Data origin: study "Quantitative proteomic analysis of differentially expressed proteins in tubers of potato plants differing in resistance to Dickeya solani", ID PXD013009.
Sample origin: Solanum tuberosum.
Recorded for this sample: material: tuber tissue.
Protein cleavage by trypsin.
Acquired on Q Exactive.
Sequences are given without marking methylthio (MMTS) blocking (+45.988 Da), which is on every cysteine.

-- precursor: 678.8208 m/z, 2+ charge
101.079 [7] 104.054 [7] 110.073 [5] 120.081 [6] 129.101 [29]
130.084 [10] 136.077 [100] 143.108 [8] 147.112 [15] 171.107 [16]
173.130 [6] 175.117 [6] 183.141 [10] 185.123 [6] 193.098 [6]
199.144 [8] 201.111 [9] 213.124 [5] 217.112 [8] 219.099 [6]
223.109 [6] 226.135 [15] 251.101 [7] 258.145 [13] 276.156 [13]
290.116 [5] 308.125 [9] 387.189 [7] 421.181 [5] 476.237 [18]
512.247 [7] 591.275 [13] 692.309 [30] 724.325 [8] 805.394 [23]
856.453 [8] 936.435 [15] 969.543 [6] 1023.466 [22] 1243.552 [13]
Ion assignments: y1 at 147.11, y2 at 276.16, y4 at 476.24, y6 at 692.31, y7 at 805.39, y8 at 936.44, y9 at 1023.47, y11 at 1243.55, y1-H2O at 129.10, y1-NH3 at 130.08, y2-H2O at 258.15, y3-H2O at 387.19, internal YS-CO at 223.11, internal YS at 251.10, internal GYS at 308.13, imm M at 104.05, imm Y at 136.08
Candidate sequences:
* IGYSMITDAEEK: 99%
Modified residues: none | Calculated monoisotopic mass: 1355.6279 Da | Bonds covered: 8 of 11 | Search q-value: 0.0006 | Precursor neutral mass: 1355.627 Da